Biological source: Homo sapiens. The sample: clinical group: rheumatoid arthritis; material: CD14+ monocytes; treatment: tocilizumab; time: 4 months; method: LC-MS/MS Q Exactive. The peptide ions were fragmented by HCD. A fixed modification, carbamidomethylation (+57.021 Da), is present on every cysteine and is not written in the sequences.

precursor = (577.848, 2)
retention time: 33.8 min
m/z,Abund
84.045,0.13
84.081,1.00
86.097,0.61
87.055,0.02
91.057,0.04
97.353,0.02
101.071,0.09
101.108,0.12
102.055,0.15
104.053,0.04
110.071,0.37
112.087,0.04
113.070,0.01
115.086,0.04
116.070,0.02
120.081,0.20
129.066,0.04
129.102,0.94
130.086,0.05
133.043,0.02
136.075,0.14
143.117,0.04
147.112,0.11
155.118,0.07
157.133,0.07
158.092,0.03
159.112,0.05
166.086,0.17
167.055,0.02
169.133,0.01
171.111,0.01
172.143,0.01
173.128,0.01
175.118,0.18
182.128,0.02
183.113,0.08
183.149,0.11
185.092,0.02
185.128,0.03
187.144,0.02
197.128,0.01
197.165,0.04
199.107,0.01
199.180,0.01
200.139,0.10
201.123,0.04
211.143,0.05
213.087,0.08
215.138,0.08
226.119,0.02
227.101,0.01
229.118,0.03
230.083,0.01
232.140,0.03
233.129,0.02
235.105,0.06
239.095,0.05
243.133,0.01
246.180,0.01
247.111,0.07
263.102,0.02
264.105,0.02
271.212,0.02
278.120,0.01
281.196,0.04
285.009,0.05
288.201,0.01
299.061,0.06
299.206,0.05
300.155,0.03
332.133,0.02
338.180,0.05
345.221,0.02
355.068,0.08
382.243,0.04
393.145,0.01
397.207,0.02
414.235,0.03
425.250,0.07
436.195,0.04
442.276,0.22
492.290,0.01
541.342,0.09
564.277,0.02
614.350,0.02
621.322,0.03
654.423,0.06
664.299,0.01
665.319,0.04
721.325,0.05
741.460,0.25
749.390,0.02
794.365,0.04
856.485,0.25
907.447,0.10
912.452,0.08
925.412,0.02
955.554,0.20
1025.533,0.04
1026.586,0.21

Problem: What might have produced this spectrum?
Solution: KAVDSLVPIGR (very strong, 99%)

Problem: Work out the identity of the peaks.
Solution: 84.081 = immonium K-NH3, 86.097 = immonium L/I, 101.108 = a1, 112.087 = immonium R-NH3, 158.092 = y1-NH3, 172.143 = a2, 175.118 = y1, 182.128 = b2-H2O, 183.113 = b2-NH3, 200.139 = b2, 232.140 = y2, 271.212 = a3, 281.196 = b3-H2O, 299.206 = b3, 345.221 = y3, 397.207 = b4-NH3, 414.235 = b4, 425.250 = y4-NH3, 442.276 = y4, 541.342 = y5, 614.350 = b6, 654.423 = y6, 741.460 = y7, 856.485 = y8, 955.554 = y9, 1026.586 = y10

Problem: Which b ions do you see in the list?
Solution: b2, b3, b4 and b6.

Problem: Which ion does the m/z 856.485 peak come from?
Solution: m/z 856.485 corresponds to y8, i.e. the last 8 residues (DSLVPIGR), charge 1+.

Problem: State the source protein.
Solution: ATP synthase F(1) complex subunit alpha, mitochondrial (ATP5F1A, P25705), residues 194 to 204.